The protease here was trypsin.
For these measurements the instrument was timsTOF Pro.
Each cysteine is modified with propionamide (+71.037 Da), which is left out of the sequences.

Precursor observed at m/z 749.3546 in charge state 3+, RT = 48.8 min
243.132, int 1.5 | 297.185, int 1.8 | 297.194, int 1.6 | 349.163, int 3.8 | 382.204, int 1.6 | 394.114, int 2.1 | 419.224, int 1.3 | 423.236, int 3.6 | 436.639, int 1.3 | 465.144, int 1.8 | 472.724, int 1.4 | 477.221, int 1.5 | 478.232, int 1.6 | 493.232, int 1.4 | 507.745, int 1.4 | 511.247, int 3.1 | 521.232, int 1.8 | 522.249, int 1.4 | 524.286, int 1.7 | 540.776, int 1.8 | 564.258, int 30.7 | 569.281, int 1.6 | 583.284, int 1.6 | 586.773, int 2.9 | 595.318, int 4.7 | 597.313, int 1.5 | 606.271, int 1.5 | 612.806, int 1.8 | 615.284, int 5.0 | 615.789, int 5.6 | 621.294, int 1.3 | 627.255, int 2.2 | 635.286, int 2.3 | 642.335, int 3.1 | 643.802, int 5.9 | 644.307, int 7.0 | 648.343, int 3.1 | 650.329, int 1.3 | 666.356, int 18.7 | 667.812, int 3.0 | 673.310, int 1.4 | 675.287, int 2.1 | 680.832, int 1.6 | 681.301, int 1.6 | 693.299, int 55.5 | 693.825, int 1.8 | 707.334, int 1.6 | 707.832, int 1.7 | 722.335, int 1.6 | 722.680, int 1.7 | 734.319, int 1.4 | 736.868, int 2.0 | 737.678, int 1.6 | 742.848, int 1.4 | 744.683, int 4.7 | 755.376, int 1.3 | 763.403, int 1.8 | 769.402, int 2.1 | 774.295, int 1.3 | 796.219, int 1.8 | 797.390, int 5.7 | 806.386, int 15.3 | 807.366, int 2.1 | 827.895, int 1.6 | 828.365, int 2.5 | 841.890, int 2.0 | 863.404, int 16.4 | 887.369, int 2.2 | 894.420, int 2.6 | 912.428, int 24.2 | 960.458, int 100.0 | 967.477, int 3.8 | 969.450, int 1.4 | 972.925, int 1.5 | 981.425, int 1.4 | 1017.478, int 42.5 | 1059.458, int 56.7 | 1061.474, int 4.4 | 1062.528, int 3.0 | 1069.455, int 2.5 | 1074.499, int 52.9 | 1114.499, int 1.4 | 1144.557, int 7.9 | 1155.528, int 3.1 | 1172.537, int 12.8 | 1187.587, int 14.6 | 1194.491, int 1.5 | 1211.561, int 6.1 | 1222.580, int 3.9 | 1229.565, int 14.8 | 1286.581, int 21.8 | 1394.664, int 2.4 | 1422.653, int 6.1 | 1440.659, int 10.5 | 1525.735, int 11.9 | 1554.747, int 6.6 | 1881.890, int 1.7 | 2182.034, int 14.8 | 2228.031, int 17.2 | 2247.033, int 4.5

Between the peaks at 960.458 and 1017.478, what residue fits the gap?
Peak-to-peak difference 57.020; matches glycine (G), residue mass 57.021.

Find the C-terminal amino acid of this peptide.
Arginine (R).

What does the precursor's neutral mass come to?
2245.042 Da, found by subtracting 1.00728 from the m/z and multiplying the difference by 3.

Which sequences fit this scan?
1. TAIHTAAMDM(ox)LGGPGIESQCR (prob. 99%)

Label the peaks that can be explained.
243.13 int IE
349.16 y2
423.24 b4
465.14 int AMDM(ox)
477.22 y3
521.23 b10-H2O(2+)
524.29 b5
564.26 y4
586.77 b11(2+)
595.32 b6
606.27 b12-H2O(2+)
615.28 b12(2+)
615.79 b12(2+) M+1
643.80 b13(2+)
644.31 b13(2+) M+1
648.34 b7-H2O
666.36 b7
667.81 y12(2+)
675.29 y5-H2O
693.30 y5
769.40 a8
797.39 b8
806.39 y6
841.89 b17(2+)
863.40 y7
894.42 b9-H2O
912.43 b9
960.46 y8
1017.48 y9
1059.46 b10
1074.50 y10
1172.54 b11
1187.59 y11
1211.56 b12-H2O
1222.58 b13-CH4SO
1229.57 b12
1286.58 b13
1422.65 b15-H2O
1440.66 b15

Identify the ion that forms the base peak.
The peak at m/z 960.458 comes from y8, that is, the last 8 residues (PGIESQCR), charge 1+.

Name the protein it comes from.
Hydroxysteroid dehydrogenase-like protein 2 (HSDL2, Q6YN16), residues 199 to 219.